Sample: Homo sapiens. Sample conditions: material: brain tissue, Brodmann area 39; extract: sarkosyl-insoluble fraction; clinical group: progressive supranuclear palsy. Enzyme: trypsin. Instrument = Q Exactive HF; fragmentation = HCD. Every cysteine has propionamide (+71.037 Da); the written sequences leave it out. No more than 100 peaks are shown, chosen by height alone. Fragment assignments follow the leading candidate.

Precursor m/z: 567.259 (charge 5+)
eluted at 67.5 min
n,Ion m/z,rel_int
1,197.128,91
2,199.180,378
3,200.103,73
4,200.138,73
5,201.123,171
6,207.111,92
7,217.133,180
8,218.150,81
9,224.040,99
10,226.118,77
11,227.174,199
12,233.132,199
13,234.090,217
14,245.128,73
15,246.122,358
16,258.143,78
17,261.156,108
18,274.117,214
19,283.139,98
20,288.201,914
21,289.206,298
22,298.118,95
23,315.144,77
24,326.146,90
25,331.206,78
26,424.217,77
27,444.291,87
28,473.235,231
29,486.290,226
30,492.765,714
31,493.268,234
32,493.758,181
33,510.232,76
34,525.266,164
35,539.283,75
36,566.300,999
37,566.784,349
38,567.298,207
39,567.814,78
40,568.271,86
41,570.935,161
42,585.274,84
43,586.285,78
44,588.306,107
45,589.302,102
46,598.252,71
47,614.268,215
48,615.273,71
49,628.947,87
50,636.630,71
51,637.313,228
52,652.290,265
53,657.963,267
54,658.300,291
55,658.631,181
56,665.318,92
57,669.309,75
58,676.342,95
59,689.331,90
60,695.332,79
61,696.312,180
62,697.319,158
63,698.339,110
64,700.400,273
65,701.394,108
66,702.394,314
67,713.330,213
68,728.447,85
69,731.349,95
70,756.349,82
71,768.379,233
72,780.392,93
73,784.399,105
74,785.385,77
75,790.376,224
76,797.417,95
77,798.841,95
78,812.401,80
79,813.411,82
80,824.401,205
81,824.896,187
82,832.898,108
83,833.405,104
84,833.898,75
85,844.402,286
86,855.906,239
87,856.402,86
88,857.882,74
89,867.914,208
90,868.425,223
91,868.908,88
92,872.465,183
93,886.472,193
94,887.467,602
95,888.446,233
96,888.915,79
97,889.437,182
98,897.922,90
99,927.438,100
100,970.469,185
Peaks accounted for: 539.283 y4, 676.342 y5, 226.118 y5³⁺, 790.376 y6, 927.438 y7, 689.331 y11²⁺, 812.401 y13²⁺, 855.906 y14²⁺, 570.935 y14³⁺, 628.947 y15³⁺, 657.963 y16³⁺, 315.144 b2, 614.268 b5, 713.330 b6, 258.143 y2-NH3, 780.392 y13-CH4SO²⁺, 298.118 b2-NH3, 695.332 b6-H2O, 696.312 b6-NH3, 615.273 b5 iso1, 658.300 y16³⁺ iso1, 658.631 y16³⁺ iso2, 697.319 b6-NH3 iso1, 856.402 y14²⁺ iso1
Proposed sequence: WQQGNVFSCSVM(ox)HEALHNHYTQK at M+1, 85%
Formula: C123H179N37O37S2 | Share of listed intensity explained: 19% | Residues the ladder does not order: W1-Q2, Q3-N5, V11-M12, H13-L16, Y20-K23